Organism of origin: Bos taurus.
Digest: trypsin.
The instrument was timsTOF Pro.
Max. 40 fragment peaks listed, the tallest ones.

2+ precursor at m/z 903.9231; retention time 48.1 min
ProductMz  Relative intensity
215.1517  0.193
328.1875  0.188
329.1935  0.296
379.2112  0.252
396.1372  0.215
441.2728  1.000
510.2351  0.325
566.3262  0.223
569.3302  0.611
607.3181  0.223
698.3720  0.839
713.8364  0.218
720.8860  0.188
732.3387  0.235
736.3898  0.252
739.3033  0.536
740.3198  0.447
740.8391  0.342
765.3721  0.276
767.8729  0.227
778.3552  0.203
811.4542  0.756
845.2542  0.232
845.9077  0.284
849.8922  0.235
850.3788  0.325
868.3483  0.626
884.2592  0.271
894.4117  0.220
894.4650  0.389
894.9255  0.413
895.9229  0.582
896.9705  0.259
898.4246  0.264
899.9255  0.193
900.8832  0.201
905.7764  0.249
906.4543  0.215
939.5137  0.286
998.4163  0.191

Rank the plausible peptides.
DVILQELQENDTSM[Oxidation]R
Certainty: 0.90

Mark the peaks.
510.2351 = y4; 739.3033 = y6; 868.3483 = y7; 328.1875 = b3; 441.2728 = b4; 569.3302 = b5; 698.3720 = b6; 811.4542 = b7; 939.5137 = b8; 894.9255 = parent-H2O++

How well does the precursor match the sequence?
Theoretical m/z 903.9305; mass error -8.2 ppm.

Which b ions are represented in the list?
b3, b4, b5, b6, b7 and b8.